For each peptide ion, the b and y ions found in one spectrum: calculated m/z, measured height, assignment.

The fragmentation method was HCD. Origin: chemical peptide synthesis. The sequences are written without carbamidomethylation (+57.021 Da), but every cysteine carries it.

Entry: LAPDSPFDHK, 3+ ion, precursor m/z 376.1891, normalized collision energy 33
<pre>
[142.589, 5.4] "y2^2"
[147.113, 62.1] "y1"
[185.128, 55.5] "b2"
[284.172, 100.0] "y2"
[322.164, 20.8] "y5^2"
[365.680, 9.9] "y6^2"
[399.199, 28.8] "y3"
[423.193, 3.8] "y7^2"
[471.719, 39.1] "y8^2"
[546.267, 23.2] "y4"
[643.320, 58.9] "y5"
[730.352, 50.7] "y6"
[845.379, 47.1] "y7"
</pre>

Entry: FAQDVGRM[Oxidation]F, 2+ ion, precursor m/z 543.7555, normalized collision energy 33
<pre>
[166.086, 8.2] "y1"
[219.113, 45.9] "b2"
[313.122, 4.9] "y2"
[313.160, 5.9] "y5^2"
[347.171, 12.6] "b3"
[387.698, 1.6] "b7^2"
[434.703, 5.3] "y7^2"
[461.216, 1.1] "b8^2"
[469.223, 7.7] "y3"
[470.221, 3.6] "y8^2"
[526.244, 100.0] "y4"
[625.313, 67.1] "y5"
[740.340, 95.8] "y6"
[774.389, 4.6] "b7"
[868.398, 60.8] "y7"
[921.425, 2.0] "b8"
[939.435, 31.8] "y8"
</pre>

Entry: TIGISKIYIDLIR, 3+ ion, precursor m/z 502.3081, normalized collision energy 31
<pre>
[175.119, 9.6] "y1"
[215.139, 25.3] "b2"
[272.160, 5.8] "b3"
[288.203, 3.6] "y2"
[385.245, 0.8] "b4"
[401.287, 15.9] "y3"
[516.314, 18.6] "y4"
[517.324, 15.0] "y8^2"
[552.819, 0.6] "b10^2"
[560.840, 17.7] "y9^2"
[617.382, 2.9] "y10^2"
[629.398, 20.5] "y5"
[645.893, 100.0] "y11^2"
[702.435, 4.7] "y12^2"
[713.456, 1.8] "b7"
[792.461, 63.6] "y6"
[876.519, 0.9] "b8"
[905.545, 45.7] "y7"
[1033.641, 5.6] "y8"
[1120.672, 9.4] "y9"
</pre>

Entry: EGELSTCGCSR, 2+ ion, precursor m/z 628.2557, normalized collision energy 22
<pre>
[175.119, 3.1] "y1"
[187.071, 2.8] "b2"
[262.151, 6.1] "y2"
[316.114, 40.1] "b3"
[370.644, 2.7] "y6^2"
[414.160, 4.8] "y7^2"
[422.182, 4.4] "y3"
[429.198, 9.3] "b4"
[470.702, 10.8] "y8^2"
[479.203, 25.1] "y4"
[516.230, 8.0] "b5"
[535.224, 6.1] "y9^2"
[563.734, 4.0] "y10^2"
[617.278, 2.8] "b6"
[639.234, 39.8] "y5"
[740.281, 61.0] "y6"
[777.308, 2.6] "b7"
[827.313, 100.0] "y7"
[940.398, 24.3] "y8"
</pre>

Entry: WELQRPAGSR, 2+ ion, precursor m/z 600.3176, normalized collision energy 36
<pre>
[175.119, 51.1] "y1"
[244.135, 2.6] "y5^2"
[262.151, 2.4] "y2"
[316.129, 61.4] "b2"
[319.172, 6.4] "y3"
[322.185, 5.6] "y6^2"
[386.215, 7.1] "y7^2"
[390.210, 5.7] "y4"
[429.213, 9.6] "b3"
[442.757, 78.9] "y8^2"
[487.262, 100.0] "y5"
[507.278, 11.7] "y9^2"
[557.272, 2.4] "b4"
[643.363, 1.8] "y6"
[713.373, 23.6] "b5"
[881.463, 2.2] "b7"
[938.484, 4.9] "b8"
[1025.516, 13.7] "b9"
</pre>

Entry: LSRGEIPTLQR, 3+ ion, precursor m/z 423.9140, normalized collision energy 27
<pre>
[175.119, 6.4] "y1"
[201.123, 0.8] "b2"
[208.634, 0.8] "y3^2"
[272.148, 6.8] "b5^2"
[303.178, 9.8] "y2"
[307.685, 66.2] "y5^2"
[328.690, 2.4] "b6^2"
[357.224, 1.5] "b3"
[364.227, 0.6] "y6^2"
[377.216, 2.8] "b7^2"
[414.246, 1.2] "b4"
[416.262, 25.5] "y3"
[427.740, 0.8] "b8^2"
[484.282, 0.3] "b9^2"
[517.309, 44.6] "y4"
[535.309, 0.7] "y9^2"
[543.289, 100.0] "b5"
[578.825, 6.8] "y10^2"
[614.362, 66.7] "y5"
[656.373, 58.6] "b6"
[727.446, 0.4] "y6"
[854.473, 1.5] "b8"
</pre>

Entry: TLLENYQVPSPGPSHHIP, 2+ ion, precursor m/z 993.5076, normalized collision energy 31
<pre>
[116.071, 1.1] "y1"
[215.139, 44.7] "b2"
[229.155, 1.4] "y2"
[328.223, 15.3] "b3"
[366.214, 2.4] "y3"
[457.266, 9.0] "b4"
[503.272, 2.7] "y4"
[513.262, 0.9] "y10^2"
[571.309, 6.1] "b5"
[687.357, 2.7] "y6"
[708.357, 2.9] "y13^2"
[734.372, 15.7] "b6"
[744.379, 6.0] "y7"
[765.378, 1.0] "y14^2"
[841.432, 42.2] "y8"
[862.430, 8.3] "b7"
[879.434, 2.5] "b16^2"
[886.442, 1.8] "y16^2"
[928.464, 10.2] "y9"
[935.976, 1.9] "b17^2"
[961.499, 7.5] "b8"
[1025.516, 100.0] "y10"
[1124.585, 18.6] "y11"
[1252.643, 4.2] "y12"
[1415.707, 9.6] "y13"
[1529.750, 6.2] "y14"
[1658.792, 4.4] "y15"
[1771.876, 1.4] "y16"
</pre>

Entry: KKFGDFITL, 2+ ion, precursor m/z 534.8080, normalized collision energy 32
<pre>
[132.102, 31.2] "y1"
[233.150, 100.0] "y2"
[257.197, 12.7] "b2"
[362.195, 6.9] "b6^2"
[404.266, 6.4] "b3"
[418.737, 6.3] "b7^2"
[576.314, 10.8] "b5"
[723.382, 35.5] "b6"
[836.466, 61.1] "b7"
[937.514, 11.7] "b8"
</pre>

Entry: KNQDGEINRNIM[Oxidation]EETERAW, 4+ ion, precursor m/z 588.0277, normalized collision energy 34
<pre>
[205.097, 71.3] "y1"
[243.145, 9.6] "b2"
[276.134, 14.5] "y2"
[371.204, 12.0] "b3"
[432.235, 26.3] "y3"
[486.231, 15.3] "b4"
[528.265, 11.7] "b9^2"
[543.252, 19.5] "b5"
[561.278, 32.1] "y4"
[585.286, 46.9] "b10^2"
[641.829, 15.9] "b11^2"
[660.302, 7.0] "y16^3"
[662.326, 100.0] "y5"
[672.295, 27.7] "b6"
[791.368, 22.3] "y6"
[920.411, 19.5] "y7"
</pre>

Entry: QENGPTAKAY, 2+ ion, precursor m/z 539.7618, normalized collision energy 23
<pre>
[182.081, 91.6] "y1"
[253.118, 83.2] "y2"
[258.108, 61.9] "b2"
[325.679, 21.6] "y6^2"
[354.190, 5.3] "y7^2"
[372.151, 11.7] "b3"
[381.213, 100.0] "y3"
[411.211, 24.9] "y8^2"
[413.706, 6.5] "b8^2"
[429.173, 10.9] "b4"
[449.225, 70.9] "b9^2"
[452.250, 59.6] "y4"
[475.733, 3.7] "y9^2"
[553.298, 20.3] "y5"
[627.273, 6.3] "b6"
[650.351, 72.7] "y6"
[698.310, 15.0] "b7"
[707.372, 63.5] "y7"
[821.415, 91.0] "y8"
[826.405, 22.8] "b8"
[897.442, 11.0] "b9"
[950.458, 10.7] "y9"
</pre>

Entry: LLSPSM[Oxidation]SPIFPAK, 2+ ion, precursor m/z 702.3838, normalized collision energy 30
<pre>
[147.113, 13.3] "y1"
[218.150, 2.2] "y2"
[227.175, 43.1] "b2"
[314.207, 12.0] "b3"
[315.203, 68.5] "y3"
[462.271, 18.3] "y4"
[497.257, 3.8] "y9^2"
[545.784, 100.0] "y10^2"
[589.300, 64.4] "y11^2"
[672.408, 26.4] "y6"
[759.440, 24.7] "y7"
[906.475, 14.6] "y8"
[993.507, 26.4] "y9"
[1090.560, 37.0] "y10"
[1177.592, 32.2] "y11"
</pre>

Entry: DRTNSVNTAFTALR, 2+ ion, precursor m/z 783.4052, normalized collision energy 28
<pre>
[175.119, 15.3] "y1"
[272.135, 4.3] "b2"
[288.203, 1.6] "y2"
[359.240, 1.7] "y3"
[373.183, 1.5] "b3"
[444.712, 0.7] "b8^2"
[460.288, 2.0] "y4"
[480.231, 1.2] "b9^2"
[487.226, 1.0] "b4"
[553.765, 0.9] "b10^2"
[574.258, 0.9] "b5"
[604.289, 1.2] "b11^2"
[607.356, 2.4] "y5"
[673.326, 2.1] "b6"
[678.393, 3.2] "y6"
[696.349, 0.9] "b13^2"
[725.892, 100.0] "y13^2"
[779.441, 3.4] "y7"
[787.369, 2.0] "b7"
[888.417, 1.1] "b8"
[893.484, 7.8] "y8"
[959.454, 3.4] "b9"
[992.552, 3.3] "y9"
[1079.584, 2.1] "y10"
[1106.522, 1.9] "b10"
[1193.627, 2.0] "y11"
[1207.570, 2.5] "b11"
[1278.607, 2.7] "b12"
[1294.675, 5.1] "y12"
[1391.691, 8.2] "b13"
</pre>